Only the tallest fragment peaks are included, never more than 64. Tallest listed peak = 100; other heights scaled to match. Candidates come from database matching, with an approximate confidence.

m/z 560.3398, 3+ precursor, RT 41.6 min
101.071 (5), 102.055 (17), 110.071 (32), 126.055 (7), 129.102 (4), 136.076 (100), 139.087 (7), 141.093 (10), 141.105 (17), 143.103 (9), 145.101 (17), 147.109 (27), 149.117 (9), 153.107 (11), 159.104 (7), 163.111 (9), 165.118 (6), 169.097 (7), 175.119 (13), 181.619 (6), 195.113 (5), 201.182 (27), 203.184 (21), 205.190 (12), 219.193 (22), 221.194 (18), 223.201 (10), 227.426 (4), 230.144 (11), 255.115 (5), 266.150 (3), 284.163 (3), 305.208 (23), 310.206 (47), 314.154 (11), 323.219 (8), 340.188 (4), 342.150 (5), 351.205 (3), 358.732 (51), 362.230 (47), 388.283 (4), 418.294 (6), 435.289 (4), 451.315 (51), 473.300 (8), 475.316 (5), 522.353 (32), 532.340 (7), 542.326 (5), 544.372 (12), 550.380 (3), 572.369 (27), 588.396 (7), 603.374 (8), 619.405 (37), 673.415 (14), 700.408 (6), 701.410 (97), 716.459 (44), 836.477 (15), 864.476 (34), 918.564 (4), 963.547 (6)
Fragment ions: y1 451.315; y2 522.353; y3 619.405; y3++ 310.206; y4 716.459; y4++ 358.732; b1 362.230; b3 572.369; b4 701.410; b5 864.476; b6 963.547; a3 544.372; a4 673.415; a5 836.477; internal-PA 169.097; internal-PP 195.113; internal-PPA 266.150; internal-PLE 340.188; imm. E 102.055; imm. Y 136.076; whole tag 305.208
Match: [+304.2054]-GPLEYVPPAK[+304.2054]
Certainty: good, 90%
Modifications: an iTRAQ 8-plex tag on the N-terminus and an iTRAQ 8-plex tag on K10
Monoisotopic mass: 1677.9915 Da
Mass error: +3.6 ppm
Matched intensity: 61%
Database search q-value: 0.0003
Protein: Major vault protein (MVP, A0A452DVK6)
Organism: Capra hircus
Precursor neutral mass: 1677.998 Da
Order taken from the database: P2-L3

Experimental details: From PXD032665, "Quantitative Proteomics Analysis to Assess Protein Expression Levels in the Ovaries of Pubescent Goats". The sample derives from Capra hircus. Conditions of this sample: strain: Anhui white goat; material: ovary; itraq mix: prepubertal and pubertal ovaries. Enzymatic digestion was performed using trypsin. For these measurements the instrument was Q Exactive HF.